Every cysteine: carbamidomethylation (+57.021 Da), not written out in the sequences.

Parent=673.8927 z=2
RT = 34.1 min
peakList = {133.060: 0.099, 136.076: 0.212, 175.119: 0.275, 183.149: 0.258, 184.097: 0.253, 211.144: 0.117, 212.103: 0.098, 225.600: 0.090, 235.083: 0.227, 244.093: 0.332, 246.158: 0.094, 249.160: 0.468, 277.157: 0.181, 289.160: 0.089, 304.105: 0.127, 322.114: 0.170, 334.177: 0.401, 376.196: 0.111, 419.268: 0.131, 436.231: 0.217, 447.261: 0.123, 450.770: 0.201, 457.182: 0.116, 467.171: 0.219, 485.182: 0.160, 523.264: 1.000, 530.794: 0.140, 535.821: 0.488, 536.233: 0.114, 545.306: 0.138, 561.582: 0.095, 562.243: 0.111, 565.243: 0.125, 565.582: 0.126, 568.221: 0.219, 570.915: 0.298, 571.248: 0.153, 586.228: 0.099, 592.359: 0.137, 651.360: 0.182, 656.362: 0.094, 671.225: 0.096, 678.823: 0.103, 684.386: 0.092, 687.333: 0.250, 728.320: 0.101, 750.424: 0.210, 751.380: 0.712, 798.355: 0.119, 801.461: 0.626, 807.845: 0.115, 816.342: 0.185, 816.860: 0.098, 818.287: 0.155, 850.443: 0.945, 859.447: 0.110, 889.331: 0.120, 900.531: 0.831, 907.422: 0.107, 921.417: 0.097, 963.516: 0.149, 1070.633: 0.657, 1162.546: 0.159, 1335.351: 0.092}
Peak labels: {"175.12": "y1 +R", "545.31": "y5", "801.46": "y7 +KQ", "900.53": "y8 +V", "450.77": "y8(2+)", "1070.63": "y10 +GI", "535.82": "y10(2+)", "592.36": "y11(2+) +I", "277.16": "b2 +YI", "334.18": "b3 +G", "447.26": "b4 +I", "249.16": "a2", "419.27": "a4", "136.08": "imm(Y)"}
Hits:
1. YIGIVKQAGLER (prob. 99%)
Chemical formula: C61H103N17O17
Calculated monoisotopic mass: 1345.7718 Da
Cleavages seen: 7 of 11
Protein: Heterogeneous nuclear ribonucleoprotein F (HNRNPF, P52597)
Residues: 219-230
Taxon: Homo sapiens
Precursor neutral mass: 1345.771 Da
Order not shown by the fragments: K6-Q7, A8-E11

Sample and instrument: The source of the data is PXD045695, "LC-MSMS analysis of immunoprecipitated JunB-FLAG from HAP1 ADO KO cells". Taxonomy: Homo sapiens. Flag-Trap immunoprecipitation of JUNB-FLAG, on-bead reduction (DTT), alkylation (chloroacetamide), overnight Arg-C digestion, C18 desalting; nanoLC (Ultimate 3000, EASY-spray) coupled to Orbitrap Eclipse, label-free DDA. Sample details: strain: HAP1; material: cells; genotype: ADO knockout, transfected with JUNB-FLAG plasmid; health: chronic myelogenous leukemia derived cell line; treatment: non-targeting control siRNA; dose: 25 nM siRNA; medium: IMDM; extract: JUNB-FLAG immunoprecipitation (Flag-Trap), Arg-C digest. Acquisition: HCD on Orbitrap Eclipse.